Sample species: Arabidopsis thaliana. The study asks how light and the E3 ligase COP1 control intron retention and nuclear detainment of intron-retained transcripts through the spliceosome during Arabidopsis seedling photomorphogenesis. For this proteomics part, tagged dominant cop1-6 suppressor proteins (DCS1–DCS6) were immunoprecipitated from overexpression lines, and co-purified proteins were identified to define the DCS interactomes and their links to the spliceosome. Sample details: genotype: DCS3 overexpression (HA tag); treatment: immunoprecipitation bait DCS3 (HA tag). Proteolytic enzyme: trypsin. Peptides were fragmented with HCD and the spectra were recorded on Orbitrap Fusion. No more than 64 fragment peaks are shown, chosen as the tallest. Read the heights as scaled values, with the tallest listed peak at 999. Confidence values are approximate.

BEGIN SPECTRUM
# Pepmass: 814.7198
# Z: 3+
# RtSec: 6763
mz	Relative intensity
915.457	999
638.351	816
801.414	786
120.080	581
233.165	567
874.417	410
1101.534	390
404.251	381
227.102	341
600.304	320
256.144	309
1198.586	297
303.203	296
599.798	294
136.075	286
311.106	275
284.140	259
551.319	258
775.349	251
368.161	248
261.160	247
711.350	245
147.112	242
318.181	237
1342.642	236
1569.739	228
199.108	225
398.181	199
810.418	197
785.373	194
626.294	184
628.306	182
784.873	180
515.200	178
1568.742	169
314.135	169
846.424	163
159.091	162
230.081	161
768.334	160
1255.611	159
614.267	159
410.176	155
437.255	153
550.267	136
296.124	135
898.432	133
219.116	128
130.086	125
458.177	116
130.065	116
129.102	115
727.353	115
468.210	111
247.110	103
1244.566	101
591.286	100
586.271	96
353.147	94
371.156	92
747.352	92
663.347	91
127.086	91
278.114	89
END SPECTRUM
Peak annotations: 147.112 y1, 303.203 y3, 404.251 y4, 551.319 y5, 638.351 y6, 801.414 y7, 915.457 y8, 1101.534 y9, 1198.586 y10, 599.798 y10^2, 1255.611 y11, 1342.642 y12, 1568.742 y14, 784.873 y14^2, 261.160 b2, 318.181 b3, 775.349 b6, 874.417 b7, 1244.566 b11, 129.102 y1-H2O, 130.086 y1-NH3, 898.432 y8-NH3, 591.286 y10-NH3^2, 711.350 b6-CH4SO, 810.418 b7-CH4SO, 233.165 a2, 747.352 a6, 846.424 a7, 199.108 int PE-CO, 219.116 int M(ox)V-CO, 227.102 int PE, 247.110 int M(ox)V, 256.144 int PW-CO, 278.114 int NY, 284.140 int PW, 296.124 int PES-H2O, 311.106 int YM(ox), 314.135 int PES, 368.161 int GFY, 371.156 int PESG, 398.181 int PWN, 410.176 int YM(ox)V, 458.177 int FYM(ox), 468.210 int PESGP, 120.080 immonium F, 136.075 immonium Y, 159.091 immonium W, 600.304 y10^2 isotope, 785.373 y14^2 isotope, 1569.739 y14 isotope
Proposed peptides:
  FLGFYM(ox)VPESGPWNYSFTGVK - 99%
Intensity explained: 87%
Bonds covered: 15 of 20
Observed mass: 2441.138 Da
Order taken from the database: F1-L2, F4-M6, P8-E9, G19-V20